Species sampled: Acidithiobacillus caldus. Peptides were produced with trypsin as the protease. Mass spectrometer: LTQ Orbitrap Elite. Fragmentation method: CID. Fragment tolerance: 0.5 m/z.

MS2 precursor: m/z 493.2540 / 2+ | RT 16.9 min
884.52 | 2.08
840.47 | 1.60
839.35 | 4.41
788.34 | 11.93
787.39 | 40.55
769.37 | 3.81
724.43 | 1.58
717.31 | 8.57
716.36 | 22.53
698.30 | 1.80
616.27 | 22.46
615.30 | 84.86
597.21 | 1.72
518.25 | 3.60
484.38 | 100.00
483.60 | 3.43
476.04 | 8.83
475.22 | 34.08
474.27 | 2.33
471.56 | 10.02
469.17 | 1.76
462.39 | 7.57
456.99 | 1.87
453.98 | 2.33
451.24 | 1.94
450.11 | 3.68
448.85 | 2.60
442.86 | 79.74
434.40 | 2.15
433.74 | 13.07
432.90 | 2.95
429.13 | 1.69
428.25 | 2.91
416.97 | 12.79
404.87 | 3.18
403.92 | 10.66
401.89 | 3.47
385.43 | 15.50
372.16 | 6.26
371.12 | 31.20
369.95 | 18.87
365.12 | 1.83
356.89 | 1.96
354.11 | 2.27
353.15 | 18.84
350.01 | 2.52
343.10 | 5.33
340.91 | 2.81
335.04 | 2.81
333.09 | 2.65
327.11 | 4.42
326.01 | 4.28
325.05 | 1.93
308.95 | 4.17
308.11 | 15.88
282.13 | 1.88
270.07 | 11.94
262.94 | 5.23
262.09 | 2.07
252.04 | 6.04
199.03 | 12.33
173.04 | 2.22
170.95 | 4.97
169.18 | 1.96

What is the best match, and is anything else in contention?
TPATPGQADK (0.99)

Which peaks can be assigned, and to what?
199.03 b2, 252.04 b3-H2O, 262.09 y2, 270.07 b3, 308.11 y6^2, 333.09 y3, 343.10 a4, 353.15 b4-H2O, 371.12 b4, 372.16 b4 isotope, 433.74 y9-H2O^2, 442.86 y9^2, 450.11 b5-H2O, 484.38 parent-H2O^2, 518.25 y5, 615.30 y6, 616.27 y6 isotope, 698.30 y7-H2O, 716.36 y7, 717.31 y7 isotope, 769.37 y8-H2O, 787.39 y8, 788.34 y8 isotope, 839.35 b9, 840.47 b9 isotope, 884.52 y9